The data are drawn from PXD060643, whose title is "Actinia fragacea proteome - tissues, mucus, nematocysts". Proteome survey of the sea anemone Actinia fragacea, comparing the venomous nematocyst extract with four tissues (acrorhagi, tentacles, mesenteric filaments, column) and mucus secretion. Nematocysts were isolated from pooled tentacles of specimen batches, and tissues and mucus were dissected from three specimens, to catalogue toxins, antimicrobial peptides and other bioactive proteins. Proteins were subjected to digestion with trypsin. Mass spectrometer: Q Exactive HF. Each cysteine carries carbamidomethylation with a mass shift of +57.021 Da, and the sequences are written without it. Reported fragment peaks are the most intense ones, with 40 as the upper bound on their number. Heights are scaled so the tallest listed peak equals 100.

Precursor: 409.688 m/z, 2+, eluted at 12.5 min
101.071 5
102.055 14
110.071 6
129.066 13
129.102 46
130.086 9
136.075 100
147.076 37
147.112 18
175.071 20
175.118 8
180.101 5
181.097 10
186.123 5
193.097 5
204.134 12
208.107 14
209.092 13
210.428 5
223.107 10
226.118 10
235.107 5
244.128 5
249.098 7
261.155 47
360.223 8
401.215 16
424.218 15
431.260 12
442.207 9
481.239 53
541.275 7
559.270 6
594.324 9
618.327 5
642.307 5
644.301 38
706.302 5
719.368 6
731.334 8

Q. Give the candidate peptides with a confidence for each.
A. SSYGYGGK (confidence 99%)

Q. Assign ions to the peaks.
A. 129.102 -> y1-H2O, 130.086 -> y1-NH3, 136.075 -> immonium Y, 147.076 -> a2, 147.112 -> y1, 175.071 -> b2, 186.123 -> y2-H2O, 204.134 -> y2, 244.128 -> y3-NH3, 261.155 -> y3, 424.218 -> y4, 481.239 -> y5, 644.301 -> y6, 731.334 -> y7

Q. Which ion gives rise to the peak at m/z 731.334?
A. m/z 731.334 represents y7, namely the last 7 residues (SYGYGGK), charge 1+.

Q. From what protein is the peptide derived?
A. Src substrate cortactin-like (LOC116293864, A0A6P8HNF6, Actinia tenebrosa), residues 80 to 87.